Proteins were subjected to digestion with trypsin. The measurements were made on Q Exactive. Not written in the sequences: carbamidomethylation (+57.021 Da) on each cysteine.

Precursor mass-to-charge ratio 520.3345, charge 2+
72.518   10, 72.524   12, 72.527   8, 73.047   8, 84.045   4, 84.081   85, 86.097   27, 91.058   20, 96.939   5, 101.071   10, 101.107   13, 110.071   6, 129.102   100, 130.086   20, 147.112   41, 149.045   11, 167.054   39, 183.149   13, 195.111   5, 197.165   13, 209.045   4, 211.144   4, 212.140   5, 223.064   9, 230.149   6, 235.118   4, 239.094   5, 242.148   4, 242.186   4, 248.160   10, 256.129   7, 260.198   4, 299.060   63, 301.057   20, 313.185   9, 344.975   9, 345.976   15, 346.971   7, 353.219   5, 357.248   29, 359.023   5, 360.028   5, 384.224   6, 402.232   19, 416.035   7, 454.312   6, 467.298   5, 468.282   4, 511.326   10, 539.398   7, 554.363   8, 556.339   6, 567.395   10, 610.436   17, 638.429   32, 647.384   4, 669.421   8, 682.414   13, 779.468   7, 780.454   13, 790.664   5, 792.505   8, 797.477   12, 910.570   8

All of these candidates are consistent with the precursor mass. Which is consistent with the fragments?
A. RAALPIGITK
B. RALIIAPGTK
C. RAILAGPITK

Option B. Ion types: b and y; matched: 3 for A, 7 for B and 4 for C.

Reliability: 0.90
What each peak is:
ion	m/z
imm K-NH3	84.081
imm L/I	86.097
imm K	101.107
y1-H2O+	129.102
y1-NH3+	130.086
y1+	147.112
y2-H2O+	230.149
y2+	248.160
int. PGT	256.129
y4-H2O+	384.224
y4+	402.232
b4+	454.312
parent-H2O++	511.326
a5+	539.398
b5+	567.395
a6+	610.436
b6+	638.429
y7-NH3+	682.414
b8+	792.505
Likely co-fragmented peptide: KIQLAQPIK (2+, m/z 519.84): b2+ 242.186, y2+ 260.198, y3+ 357.248, b5+ 554.363, y5+ 556.339, b7+ 779.468, y8+ 910.570